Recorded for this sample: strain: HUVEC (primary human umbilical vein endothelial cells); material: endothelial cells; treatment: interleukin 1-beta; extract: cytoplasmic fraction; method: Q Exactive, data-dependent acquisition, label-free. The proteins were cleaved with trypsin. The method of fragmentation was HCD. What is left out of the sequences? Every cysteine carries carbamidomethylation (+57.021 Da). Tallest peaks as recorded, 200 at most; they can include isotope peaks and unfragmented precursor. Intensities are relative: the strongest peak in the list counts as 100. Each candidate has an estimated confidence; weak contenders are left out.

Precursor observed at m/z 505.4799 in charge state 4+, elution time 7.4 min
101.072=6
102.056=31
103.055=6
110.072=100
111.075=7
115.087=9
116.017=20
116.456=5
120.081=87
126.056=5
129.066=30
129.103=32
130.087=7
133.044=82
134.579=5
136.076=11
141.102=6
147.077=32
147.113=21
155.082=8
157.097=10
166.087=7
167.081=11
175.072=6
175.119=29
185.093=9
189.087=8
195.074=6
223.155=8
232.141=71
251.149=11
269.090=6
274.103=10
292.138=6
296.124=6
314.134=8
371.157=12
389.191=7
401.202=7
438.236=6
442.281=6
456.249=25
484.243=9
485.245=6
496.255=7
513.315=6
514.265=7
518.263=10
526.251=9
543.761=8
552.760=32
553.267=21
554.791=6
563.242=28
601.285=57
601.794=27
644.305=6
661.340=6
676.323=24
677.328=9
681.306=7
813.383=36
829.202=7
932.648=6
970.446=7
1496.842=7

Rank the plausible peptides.
1. SSPSEGLCPPGHHISEDGR | 0.99

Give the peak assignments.
102.056	imm. E
110.072	imm. H
111.075	imm. H M+1
133.044	imm. C(cam)
147.077	a2+
155.082	int PG
157.097	int SP-CO
167.081	int SP-H2O
175.072	b2+
175.119	y1+
185.093	int SP
223.155	int HI-CO
232.141	y2+
251.149	int HI
274.103	int SEG
296.124	int PSE-H2O
314.134	int PSE
371.157	int PSEG
389.191	int PPGH
401.202	y11+++
484.243	int PSEGL
526.251	int PPGHH
543.761	y10-H2O++
552.760	y10++
553.267	y10++ M+1
563.242	y5+
601.285	y11++
676.323	y6+
677.328	y6+ M+1
681.306	y12++
813.383	y7+

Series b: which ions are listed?
b2.

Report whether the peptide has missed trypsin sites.
No missed cleavages.

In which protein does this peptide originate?
Tumor necrosis factor receptor superfamily member 10B (TNFRSF10B, O14763), residues 74 to 92.

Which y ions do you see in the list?
y1, y2, y5, y6, y7, y10, y11 and y12.